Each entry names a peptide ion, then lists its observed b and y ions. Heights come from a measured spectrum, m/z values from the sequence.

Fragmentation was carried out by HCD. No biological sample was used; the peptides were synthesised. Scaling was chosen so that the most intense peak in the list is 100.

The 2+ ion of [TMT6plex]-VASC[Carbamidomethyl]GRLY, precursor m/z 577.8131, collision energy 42
```text
[826.388,100%] <y7>
[755.350,34%] <y6>
[704.360,62%] <b5>
[668.318,13%] <y5>
[647.338,54%] <b4>
[508.288,20%] <y4>
[487.308,78%] <b3>
[451.266,7%] <y3>
[430.734,57%] <b6++>
[400.276,74%] <b2>
[329.239,71%] <b1>
[295.165,21%] <y2>
[182.081,28%] <y1>
```

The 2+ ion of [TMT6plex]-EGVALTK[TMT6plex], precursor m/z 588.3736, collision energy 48
```text
[817.534,8%] <y6>
[800.472,5%] <b6>
[699.424,20%] <b5>
[661.445,20%] <y4>
[590.407,24%] <y3>
[586.340,88%] <b4>
[515.303,100%] <b3>
[477.323,53%] <y2>
[416.234,63%] <b2>
[376.276,63%] <y1>
[359.213,77%] <b1>
```

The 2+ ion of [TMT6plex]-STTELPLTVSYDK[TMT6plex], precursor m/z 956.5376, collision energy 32
```text
[1595.873,5%] <y12>
[1536.799,19%] <b12>
[1494.825,7%] <y11>
[1421.773,2%] <b11>
[1393.778,6%] <y10>
[1264.735,19%] <y9>
[1258.709,5%] <b10>
[1171.677,8%] <b9>
[1151.651,98%] <y8>
[1072.609,11%] <b8>
[1054.598,13%] <y7>
[971.561,15%] <b7>
[941.514,21%] <y6>
[858.477,6%] <b6>
[840.466,16%] <y5>
[761.424,100%] <b5>
[741.398,37%] <y4>
[654.366,12%] <y3>
[648.340,94%] <b4>
[576.329,2%] <y8++>
[519.298,13%] <b3>
[491.303,17%] <y2>
[418.250,12%] <b2>
[376.276,80%] <y1>
[317.202,14%] <b1>
```

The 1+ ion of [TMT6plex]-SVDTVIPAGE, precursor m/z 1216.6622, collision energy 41
```text
[844.498,2%] <b6>
[731.414,16%] <b5>
[632.345,65%] <b4>
[531.298,100%] <b3>
[416.271,9%] <b2>
[373.172,4%] <y4>
[317.202,22%] <b1>
[276.119,1%] <y3>
[148.060,1%] <y1>
```

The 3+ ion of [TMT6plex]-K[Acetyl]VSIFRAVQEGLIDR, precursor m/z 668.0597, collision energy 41
```text
[1000.542,15%] <y9>
[929.505,13%] <y8>
[914.530,19%] <b14++>
[857.017,5%] <b13++>
[846.529,6%] <b5>
[830.437,19%] <y7>
[801.952,12%] <y14++>
[800.475,14%] <b12++>
[752.418,6%] <y13++>
[743.933,42%] <b11++>
[715.422,16%] <b10++>
[702.378,14%] <y6>
[699.460,25%] <b4>
[652.359,3%] <y11++>
[650.901,9%] <b9++>
[586.871,9%] <b8++>
[586.376,29%] <b3>
[573.336,29%] <y5>
[537.337,3%] <b7++>
[516.314,3%] <y4>
[501.819,14%] <b6++>
[499.344,17%] <b2>
[403.230,4%] <y3>
[400.276,32%] <b1>
[293.692,6%] <b3++>
[290.146,10%] <y2>
[175.119,100%] <y1>
```

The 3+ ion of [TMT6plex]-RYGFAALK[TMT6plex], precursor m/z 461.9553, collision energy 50
```text
[895.499,5%] <b6>
[824.462,21%] <b5>
[753.424,21%] <b4>
[631.434,5%] <y4>
[606.356,11%] <b3>
[560.397,16%] <y3>
[549.335,4%] <b2>
[489.360,34%] <y2>
[448.253,3%] <b6++>
[412.734,16%] <b5++>
[386.271,23%] <b1>
[377.216,13%] <b4++>
[376.276,100%] <y1>
[303.682,17%] <b3++>
[193.639,25%] <b1++>
```

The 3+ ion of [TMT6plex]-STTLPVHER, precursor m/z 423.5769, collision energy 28
```text
[828.503,2%] <b6>
[750.426,1%] <y6>
[637.342,84%] <y5>
[632.382,45%] <b4>
[540.289,23%] <y4>
[519.298,100%] <b3>
[483.285,1%] <b7++>
[441.220,55%] <y3>
[418.250,13%] <b2>
[375.716,3%] <y6++>
[319.174,95%] <y5++>
[317.202,2%] <b1>
[304.162,8%] <y2>
[270.648,3%] <y4++>
[221.114,15%] <y3++>
[175.119,10%] <y1>
```

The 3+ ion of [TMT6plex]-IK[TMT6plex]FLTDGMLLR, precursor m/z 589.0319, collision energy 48
```text
[1233.761,2%] <b7>
[1176.739,2%] <b6>
[1065.576,5%] <y9>
[918.508,4%] <y8>
[847.581,1%] <b3>
[805.424,7%] <y7>
[711.921,3%] <y10++>
[704.376,6%] <y6>
[700.512,3%] <b2>
[682.904,3%] <b8++>
[617.384,49%] <b7++>
[589.349,100%] <y5>
[588.873,53%] <b6++>
[532.328,3%] <y4>
[531.360,6%] <b5++>
[480.836,12%] <b4++>
[424.294,21%] <b3++>
[401.287,5%] <y3>
[350.760,21%] <b2++>
[343.254,22%] <b1>
[288.203,8%] <y2>
[175.119,80%] <y1>
```

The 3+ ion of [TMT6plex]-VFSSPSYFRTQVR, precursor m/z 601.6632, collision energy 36
```text
[1474.744,2%] <y12>
[1327.675,2%] <y11>
[1240.643,2%] <y10>
[1153.611,5%] <y9>
[1144.588,3%] <b8>
[1056.558,1%] <y8>
[997.519,17%] <b7>
[969.526,8%] <y7>
[834.456,39%] <b6>
[814.935,31%] <b12++>
[806.463,10%] <y6>
[765.401,42%] <b11++>
[747.424,4%] <b5>
[737.875,71%] <y12++>
[701.372,6%] <b10++>
[664.341,18%] <y11++>
[650.848,11%] <b9++>
[650.371,91%] <b4>
[620.825,10%] <y10++>
[577.309,17%] <y9++>
[563.339,39%] <b3>
[503.294,36%] <y4>
[485.267,7%] <y7++>
[476.307,21%] <b2>
[403.735,8%] <y6++>
[402.246,9%] <y3>
[330.201,2%] <y5++>
[329.239,45%] <b1>
[274.187,8%] <y2>
[175.119,100%] <y1>
```

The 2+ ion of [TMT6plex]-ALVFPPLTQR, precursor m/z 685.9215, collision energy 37
```text
[1070.636,26%] <y9>
[1068.666,2%] <b8>
[967.618,5%] <b7>
[957.552,27%] <y8>
[858.483,43%] <y7>
[757.481,4%] <b5>
[711.415,58%] <y6>
[660.428,100%] <b4>
[614.362,8%] <y5>
[517.309,2%] <y4>
[513.360,78%] <b3>
[414.291,58%] <b2>
[404.225,3%] <y3>
[303.178,3%] <y2>
[301.207,48%] <b1>
[175.119,25%] <y1>
```

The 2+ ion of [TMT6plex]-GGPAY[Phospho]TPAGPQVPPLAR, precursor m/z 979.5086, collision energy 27
```text
[1783.898,4%] <b16>
[1712.861,2%] <b15>
[1614.804,6%] <y15>
[1405.672,45%] <b12>
[1306.603,6%] <b11>
[1102.637,23%] <y11>
[1081.492,10%] <b9>
[1024.470,23%] <b8>
[1005.584,2%] <y10>
[934.547,23%] <y9>
[877.525,12%] <y8>
[856.380,19%] <b6>
[755.333,11%] <b5>
[652.414,7%] <y6>
[553.346,100%] <y5>
[512.303,5%] <b4>
[456.293,4%] <y4>
[441.266,1%] <b3>
[344.213,21%] <b2>
[287.192,10%] <b1>
[246.156,8%] <y2>
[175.119,19%] <y1>
```

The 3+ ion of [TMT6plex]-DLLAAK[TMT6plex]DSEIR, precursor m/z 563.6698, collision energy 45
```text
[1118.637,6%] <y8>
[713.440,17%] <b5>
[701.403,16%] <b9++>
[672.906,8%] <y10++>
[642.402,35%] <b4>
[636.882,13%] <b8++>
[619.305,8%] <y5>
[616.364,7%] <y9++>
[593.366,30%] <b7++>
[571.365,46%] <b3>
[535.852,8%] <b6++>
[524.303,4%] <y7++>
[504.278,67%] <y4>
[458.281,52%] <b2>
[345.197,87%] <b1>
[288.203,100%] <y2>
[175.119,95%] <y1>
```